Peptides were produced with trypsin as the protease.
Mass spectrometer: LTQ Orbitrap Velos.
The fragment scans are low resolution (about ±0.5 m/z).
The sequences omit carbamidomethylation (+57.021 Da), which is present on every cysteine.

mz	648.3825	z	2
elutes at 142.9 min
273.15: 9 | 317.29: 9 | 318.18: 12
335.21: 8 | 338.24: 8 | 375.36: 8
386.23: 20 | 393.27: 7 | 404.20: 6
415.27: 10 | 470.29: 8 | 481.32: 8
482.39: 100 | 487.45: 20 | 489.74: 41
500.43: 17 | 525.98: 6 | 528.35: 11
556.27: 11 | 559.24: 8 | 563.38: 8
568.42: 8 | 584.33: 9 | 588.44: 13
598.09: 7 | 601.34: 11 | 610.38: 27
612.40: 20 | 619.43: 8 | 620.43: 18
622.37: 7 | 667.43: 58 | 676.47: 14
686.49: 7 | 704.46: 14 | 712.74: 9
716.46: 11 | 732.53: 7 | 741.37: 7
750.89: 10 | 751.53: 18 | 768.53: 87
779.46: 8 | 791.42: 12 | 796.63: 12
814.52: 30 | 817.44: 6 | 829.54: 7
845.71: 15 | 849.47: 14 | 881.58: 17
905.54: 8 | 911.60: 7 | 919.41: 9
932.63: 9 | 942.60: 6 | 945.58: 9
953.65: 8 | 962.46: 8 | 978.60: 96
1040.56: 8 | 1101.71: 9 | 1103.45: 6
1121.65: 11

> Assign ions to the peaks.
  482.39 y4
  610.38 y5
  667.43 y6
  768.53 y7
  881.58 y8
  978.60 y9
  489.74 y9 2+
  318.18 b3
  415.27 b4
  528.35 b5
  686.49 b7
  814.52 b8
  911.60 b9
  1121.65 b11
  500.43 a5

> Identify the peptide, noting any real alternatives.
FGLPLTGQPPLR, 0.99

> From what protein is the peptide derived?
Alpha/beta hydrolase family protein (CGC21_0830, A0A504XWU9), residues 73 to 84 (shared; other genes: 2).